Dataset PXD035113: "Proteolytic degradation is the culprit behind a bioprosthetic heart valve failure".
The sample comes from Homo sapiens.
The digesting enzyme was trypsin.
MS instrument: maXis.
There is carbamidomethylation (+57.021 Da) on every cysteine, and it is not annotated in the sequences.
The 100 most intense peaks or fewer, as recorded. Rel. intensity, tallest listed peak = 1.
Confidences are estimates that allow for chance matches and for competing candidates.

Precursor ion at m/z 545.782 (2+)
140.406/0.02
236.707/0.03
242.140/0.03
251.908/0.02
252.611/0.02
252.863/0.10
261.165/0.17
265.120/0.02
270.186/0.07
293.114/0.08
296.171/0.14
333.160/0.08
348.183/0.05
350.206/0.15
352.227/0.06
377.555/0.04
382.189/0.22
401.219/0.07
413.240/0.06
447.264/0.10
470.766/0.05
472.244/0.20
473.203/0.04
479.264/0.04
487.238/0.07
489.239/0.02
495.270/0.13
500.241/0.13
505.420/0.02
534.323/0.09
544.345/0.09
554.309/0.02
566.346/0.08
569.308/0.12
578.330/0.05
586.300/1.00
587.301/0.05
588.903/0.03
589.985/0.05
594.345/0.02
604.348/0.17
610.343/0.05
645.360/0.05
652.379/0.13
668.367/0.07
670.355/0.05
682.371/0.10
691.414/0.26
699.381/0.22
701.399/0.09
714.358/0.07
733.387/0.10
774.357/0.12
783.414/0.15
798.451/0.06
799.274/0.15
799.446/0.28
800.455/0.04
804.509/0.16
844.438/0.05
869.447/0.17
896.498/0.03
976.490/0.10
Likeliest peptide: EYVLPHFSV (99%)
Modified residues: none
Share of listed intensity explained: 29%
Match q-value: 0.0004
Observed mass: 1089.549 Da
Specificity: one end was not made by the enzyme
Stretches of unproven order: E1-Y2, H6-S8
Peak assignments:
265.120: a2
293.114: b2
382.189: internal-PHF
487.238: b8(2+)
489.239: y4
495.270: internal-LPHF
586.300: y5
587.301: y5+i
699.381: y6
798.451: y7